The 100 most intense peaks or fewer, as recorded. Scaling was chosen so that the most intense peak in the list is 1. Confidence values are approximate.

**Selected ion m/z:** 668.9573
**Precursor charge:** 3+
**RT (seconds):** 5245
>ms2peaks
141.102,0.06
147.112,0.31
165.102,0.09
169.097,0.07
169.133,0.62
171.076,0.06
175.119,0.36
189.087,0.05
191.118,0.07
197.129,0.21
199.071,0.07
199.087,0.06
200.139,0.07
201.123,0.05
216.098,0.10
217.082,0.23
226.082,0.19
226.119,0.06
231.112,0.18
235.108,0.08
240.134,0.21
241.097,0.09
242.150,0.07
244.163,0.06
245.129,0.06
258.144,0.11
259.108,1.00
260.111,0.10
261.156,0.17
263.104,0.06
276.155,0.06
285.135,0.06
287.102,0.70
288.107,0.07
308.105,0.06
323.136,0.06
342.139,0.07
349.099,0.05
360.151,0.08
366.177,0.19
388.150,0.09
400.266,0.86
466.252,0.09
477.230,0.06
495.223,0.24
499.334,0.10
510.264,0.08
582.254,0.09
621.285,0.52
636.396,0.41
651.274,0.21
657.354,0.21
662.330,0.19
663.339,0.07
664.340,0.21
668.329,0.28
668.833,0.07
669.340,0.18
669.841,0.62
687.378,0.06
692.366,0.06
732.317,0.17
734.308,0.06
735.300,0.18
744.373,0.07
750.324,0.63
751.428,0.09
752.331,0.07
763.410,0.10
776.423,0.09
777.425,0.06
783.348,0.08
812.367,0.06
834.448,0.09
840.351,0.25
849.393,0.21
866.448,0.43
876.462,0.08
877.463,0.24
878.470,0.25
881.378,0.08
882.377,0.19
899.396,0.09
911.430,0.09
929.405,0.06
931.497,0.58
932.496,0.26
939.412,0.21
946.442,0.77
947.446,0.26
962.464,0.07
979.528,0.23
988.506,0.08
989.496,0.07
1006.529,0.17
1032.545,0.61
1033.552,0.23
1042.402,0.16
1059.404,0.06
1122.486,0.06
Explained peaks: 147.112 is y1 +K, 261.156 is y2 +N, 477.230 is y4 +SE, 750.324 is y7 +EGS, 849.393 is y8 +V, 946.442 is y9 +P, 621.285 is b5, 752.331 is b6 +M, 899.396 is b7 +F, 1059.404 is b8 +C[+57.0215], 732.317 is y7-H2O, 929.405 is y9-NH3, 240.134 is b2-NH3, 734.308 is b6-H2O, 735.300 is b6-NH3, 881.378 is b7-H2O, 882.377 is b7-NH3, 1042.402 is b8-NH3, 349.099 is int(C[+57.0215]GM), 947.446 is y9 isotope
Likeliest peptide: QKFC[+57.0215]GMFC[+57.0215]PVEGSSENK (confidence 0.99)
Chemical formula: C84H129N23O28S3
Calculated mass: 2003.8540 Da
Precursor mass error: -1.9 ppm
Backbone bonds with an ion: 9 of 16
Protein match: Dihydropyrimidinase-related protein 2 (Dpysl2, A0AAQ4VMY7)
Location: 32-48
Observed mass: 2003.850 Da
Residues whose order the peaks leave open: Q1-G5, E11-S13, S14-E15

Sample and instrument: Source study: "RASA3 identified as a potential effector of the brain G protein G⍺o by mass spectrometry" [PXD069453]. Derived from Mus musculus. The sample: material: whole brain lysate immunoprecipitate; treatment: control IgG IP; extract: gel plug in-gel tryptic digest. Digestion of the proteins employed trypsin. Instrument for these spectra: Q Exactive Plus.